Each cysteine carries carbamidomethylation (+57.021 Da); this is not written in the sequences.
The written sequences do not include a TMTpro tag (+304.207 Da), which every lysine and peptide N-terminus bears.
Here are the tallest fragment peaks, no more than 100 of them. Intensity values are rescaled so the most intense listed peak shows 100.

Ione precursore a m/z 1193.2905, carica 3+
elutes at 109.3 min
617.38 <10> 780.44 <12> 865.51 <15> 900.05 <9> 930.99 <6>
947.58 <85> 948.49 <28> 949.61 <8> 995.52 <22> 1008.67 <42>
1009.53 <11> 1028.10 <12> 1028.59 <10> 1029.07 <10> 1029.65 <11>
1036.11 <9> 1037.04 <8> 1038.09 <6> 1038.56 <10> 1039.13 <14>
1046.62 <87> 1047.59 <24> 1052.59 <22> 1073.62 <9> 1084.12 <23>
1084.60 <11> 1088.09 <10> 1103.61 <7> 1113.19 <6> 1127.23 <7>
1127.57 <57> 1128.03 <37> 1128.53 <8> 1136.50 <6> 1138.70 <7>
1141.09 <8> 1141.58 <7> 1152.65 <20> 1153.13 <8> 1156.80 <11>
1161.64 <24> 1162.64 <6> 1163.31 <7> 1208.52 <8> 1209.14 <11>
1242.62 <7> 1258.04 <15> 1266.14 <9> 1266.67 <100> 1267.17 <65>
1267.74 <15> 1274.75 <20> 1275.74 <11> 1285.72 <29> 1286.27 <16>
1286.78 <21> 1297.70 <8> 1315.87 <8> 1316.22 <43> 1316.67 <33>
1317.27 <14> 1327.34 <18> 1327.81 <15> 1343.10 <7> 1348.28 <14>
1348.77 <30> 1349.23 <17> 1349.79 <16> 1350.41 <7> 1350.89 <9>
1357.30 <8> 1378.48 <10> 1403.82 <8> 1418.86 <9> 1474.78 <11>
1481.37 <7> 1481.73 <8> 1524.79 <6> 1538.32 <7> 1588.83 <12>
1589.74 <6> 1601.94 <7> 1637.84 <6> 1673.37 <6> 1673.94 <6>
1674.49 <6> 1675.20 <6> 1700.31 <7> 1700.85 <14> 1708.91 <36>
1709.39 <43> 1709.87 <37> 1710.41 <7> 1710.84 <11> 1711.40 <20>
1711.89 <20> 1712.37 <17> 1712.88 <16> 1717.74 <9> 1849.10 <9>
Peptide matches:
  AQLYIDCEKMENAELDVPIQSVFTR - confident, 99%
Mods: only the fixed ones
Molecular formula: C145[13C]14H255N35[15N]4O49S2
Calculated monoisotopic mass: 3576.8453 Da
Precursor neutral mass: 3576.850 Da
Order taken from the database: Q2-L3, C7-E8, P18-R25
Peak assignments:
* 617.38 = b3
* 780.44 = b4
* 865.51 = b9++ or a5
* 930.99 = b10++
* 947.58 = y8
* 948.49 = y8 isotope
* 995.52 = b11++
* 1008.67 = b6
* 1009.53 = b6 isotope
* 1028.59 = y9-H2O
* 1029.65 = y9-NH3
* 1046.62 = y9
* 1047.59 = y9 isotope
* 1052.59 = b12++
* 1088.09 = b13++
* 1141.09 = y17++
* 1152.65 = b14++
* 1161.64 = y10
* 1162.64 = y10 isotope
* 1209.14 = b15++
* 1266.67 = b16++
* 1274.75 = y11
* 1275.74 = y11 isotope
* 1285.72 = y19++
* 1297.70 = b8
* 1316.22 = b17++
* 1343.10 = y20++
* 1403.82 = y12
* 1474.78 = y13
* 1481.73 = y22++
* 1588.83 = y14
* 1589.74 = y14 isotope
* 1601.94 = y24++
* 1700.85 = y15-NH3
* 1711.89 = b9-H2O
* 1849.10 = y16

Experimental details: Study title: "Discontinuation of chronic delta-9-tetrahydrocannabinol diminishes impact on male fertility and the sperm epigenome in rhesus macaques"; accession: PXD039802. Source organism: Macaca mulatta. Sample conditions: run type: fraction series; material: seminal fluid; mixed conditions: pre-THC, moderate THC, heavy THC and post-discontinuation samples plus pooled reference. For digestion, trypsin was used. The instrument used was Orbitrap Fusion. Fragment masses are of low resolution, good to about 0.5 m/z.